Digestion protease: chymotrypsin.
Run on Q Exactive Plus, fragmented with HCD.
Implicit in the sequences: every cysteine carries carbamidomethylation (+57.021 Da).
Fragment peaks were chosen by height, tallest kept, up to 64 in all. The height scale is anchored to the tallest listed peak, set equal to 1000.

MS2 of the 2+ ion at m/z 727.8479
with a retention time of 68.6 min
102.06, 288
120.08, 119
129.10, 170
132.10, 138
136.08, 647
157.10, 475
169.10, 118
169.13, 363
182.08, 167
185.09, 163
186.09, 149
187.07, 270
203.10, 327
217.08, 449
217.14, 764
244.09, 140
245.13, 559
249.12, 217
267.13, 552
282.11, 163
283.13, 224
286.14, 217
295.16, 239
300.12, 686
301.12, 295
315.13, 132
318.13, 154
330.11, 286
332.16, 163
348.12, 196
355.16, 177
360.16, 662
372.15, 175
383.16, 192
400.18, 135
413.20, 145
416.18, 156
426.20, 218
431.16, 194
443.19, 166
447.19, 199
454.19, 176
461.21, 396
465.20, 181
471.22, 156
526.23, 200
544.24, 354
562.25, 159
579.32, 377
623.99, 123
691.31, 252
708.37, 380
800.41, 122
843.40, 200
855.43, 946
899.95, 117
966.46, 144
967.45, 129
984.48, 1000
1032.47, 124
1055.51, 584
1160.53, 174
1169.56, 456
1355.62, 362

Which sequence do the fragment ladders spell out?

Precursor: m/z 727.8479; charge: 2+; neutral mass: 1453.681 Da.

We read the y series from the C-terminus, starting from water plus a proton (19.018):
y1 132.10: +113.08 = L/I
y2 295.16: +163.06 = Y
y4 579.32: +284.16 = tentatively Q + R, order unknown
y5 708.37: +129.05 = E
y6 855.43: +147.06 = F
y7 984.48: +129.05 = E
y8 1055.51: +71.03 = A
y9 1169.56: +114.05 = N
y ion 1355.62: +186.06 = tentatively W, or A + D, or E + G, order unknown
MH+ exceeds the last y ion by 99.07, corresponding to V

b series read N-terminus first; origin at a proton (1.007):
b ion 157.10: +156.09 = tentatively R, or G + V, order unknown
b ion 286.14: +129.04 = E
b ion 400.18: +114.04 = N
b ion 471.22: +71.04 = A
b ion 1032.47: +561.25 = unidentified residues
b ion 1160.53: +128.06 = Q
(MH+ - H2O) less the final b ion: 276.15 = tentatively L/I + Y, order unknown

The complement of y 1355.62 lies 57.02 from b 157.10: G
The complement of y 579.32 lies 156.09 from b 1032.47: R

For the matched peptide, VGENAEFERQYL, the calculated mass is 1453.684 Da. Caveat: nothing in these steps tells L from I.

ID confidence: 99%
Ions assigned:
y1: 132.10
y2: 295.16
y4: 579.32
y5: 708.37
y6: 855.43
y7: 984.48
y8: 1055.51
y9: 1169.56
y11: 1355.62
b2: 157.10
b3: 286.14
b4: 400.18
b5: 471.22
b9: 1032.47
b10: 1160.53
y7-H2O: 966.46
y7-NH3: 967.45
b4-NH3: 383.16
b5-NH3: 454.19
a2: 129.10
int. GEN: 301.12
int. ENA: 315.13
int. GENA: 372.15
immonium E: 102.06
immonium F: 120.08
immonium Y: 136.08